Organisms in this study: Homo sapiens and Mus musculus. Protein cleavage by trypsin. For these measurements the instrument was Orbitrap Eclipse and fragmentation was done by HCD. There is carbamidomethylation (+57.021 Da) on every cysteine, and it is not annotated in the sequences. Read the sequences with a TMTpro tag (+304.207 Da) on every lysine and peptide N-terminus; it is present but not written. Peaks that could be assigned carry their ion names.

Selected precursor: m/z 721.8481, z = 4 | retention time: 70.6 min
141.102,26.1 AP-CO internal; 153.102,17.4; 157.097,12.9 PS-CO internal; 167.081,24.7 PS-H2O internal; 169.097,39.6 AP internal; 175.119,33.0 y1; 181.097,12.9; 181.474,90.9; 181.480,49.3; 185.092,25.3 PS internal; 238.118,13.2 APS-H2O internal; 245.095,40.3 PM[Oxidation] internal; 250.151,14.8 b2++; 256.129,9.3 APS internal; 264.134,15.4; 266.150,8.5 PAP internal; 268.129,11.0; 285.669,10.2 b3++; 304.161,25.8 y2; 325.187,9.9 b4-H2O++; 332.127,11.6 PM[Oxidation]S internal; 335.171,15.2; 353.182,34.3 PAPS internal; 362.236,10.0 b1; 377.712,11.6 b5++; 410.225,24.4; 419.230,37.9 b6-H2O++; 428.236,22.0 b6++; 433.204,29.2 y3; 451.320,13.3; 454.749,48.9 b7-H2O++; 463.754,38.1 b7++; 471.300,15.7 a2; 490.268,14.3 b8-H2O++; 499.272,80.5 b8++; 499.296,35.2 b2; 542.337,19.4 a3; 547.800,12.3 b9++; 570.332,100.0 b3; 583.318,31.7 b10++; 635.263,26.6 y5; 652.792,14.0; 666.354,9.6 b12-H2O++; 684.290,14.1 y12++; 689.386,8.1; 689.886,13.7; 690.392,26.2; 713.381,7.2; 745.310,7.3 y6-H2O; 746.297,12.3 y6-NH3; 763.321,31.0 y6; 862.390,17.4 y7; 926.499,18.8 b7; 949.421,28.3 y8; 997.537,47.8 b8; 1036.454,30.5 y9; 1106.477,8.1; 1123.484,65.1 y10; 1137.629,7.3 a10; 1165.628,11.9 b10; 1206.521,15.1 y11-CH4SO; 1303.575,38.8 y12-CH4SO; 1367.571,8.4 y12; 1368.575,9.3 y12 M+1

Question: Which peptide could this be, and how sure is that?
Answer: GHAPSTAAPAPSPAPM[Oxidation]SSSVQSDEER
Conf.: almost certain
Close rivals: none

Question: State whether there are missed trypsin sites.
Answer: None.

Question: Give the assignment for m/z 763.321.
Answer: For m/z 763.321, the assignment is y6: the last 6 residues (QSDEER), charge 1+.

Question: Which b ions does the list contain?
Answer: b1, b2, b3, b5, b6, b7, b8, b9 and b10.